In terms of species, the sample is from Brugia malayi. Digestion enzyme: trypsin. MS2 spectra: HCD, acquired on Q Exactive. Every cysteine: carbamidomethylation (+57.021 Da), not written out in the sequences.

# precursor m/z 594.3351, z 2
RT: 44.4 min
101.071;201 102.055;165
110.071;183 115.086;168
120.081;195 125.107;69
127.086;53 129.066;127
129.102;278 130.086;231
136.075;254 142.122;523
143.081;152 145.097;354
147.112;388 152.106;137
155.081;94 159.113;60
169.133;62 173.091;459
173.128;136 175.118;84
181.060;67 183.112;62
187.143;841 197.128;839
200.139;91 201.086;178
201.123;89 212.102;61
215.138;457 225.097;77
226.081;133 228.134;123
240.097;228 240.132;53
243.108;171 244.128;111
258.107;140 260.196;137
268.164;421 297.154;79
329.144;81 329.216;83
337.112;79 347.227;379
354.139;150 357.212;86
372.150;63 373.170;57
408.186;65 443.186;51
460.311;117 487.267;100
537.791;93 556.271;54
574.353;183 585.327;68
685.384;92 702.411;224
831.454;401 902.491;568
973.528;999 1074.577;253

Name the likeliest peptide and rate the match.
ITAAEQNLSLK, 0.99

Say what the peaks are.
ion	m/z
imm(Q)	101.071
imm(E)	102.055
internal AA-28	115.086
y1-18	129.102
y1-17	130.086
internal AA	143.081
internal TA-28	145.097
y1	147.112
internal TA-18	155.081
internal TA	173.091
internal LS-28	173.128
internal LS-18	183.112
a2	187.143
b2-18	197.128
internal NL-28	200.139
internal AE	201.086
internal LS	201.123
b2	215.138
internal NL	228.134
internal EQ-18	240.097
internal QN	243.108
internal TAA	244.128
internal EQ	258.107
y2	260.196
b3-18	268.164
internal AEQ	329.144
y3-18	329.216
y3	347.227
internal EQN-18	354.139
b4	357.212
internal EQN	372.150
internal TAAE	373.170
internal AEQN	443.186
y4	460.311
y9^2+	487.267
y10^2+	537.791
y5	574.353
prec-18^2+	585.327
y6-17	685.384
y6	702.411
y7	831.454
y8	902.491
y9	973.528
y10	1074.577

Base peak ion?
Identity of m/z 973.528: y9 - the last 9 residues (AAEQNLSLK), charge 1+.

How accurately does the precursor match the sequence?
Since the calculated m/z is 594.3352, the error works out to -0.1 ppm.

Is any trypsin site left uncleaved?
No site was missed.

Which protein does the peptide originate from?
Moesin/ezrin/radixin homolog 1 (Bma-erm-1, A0A0K0J3J0), residues 498 to 508.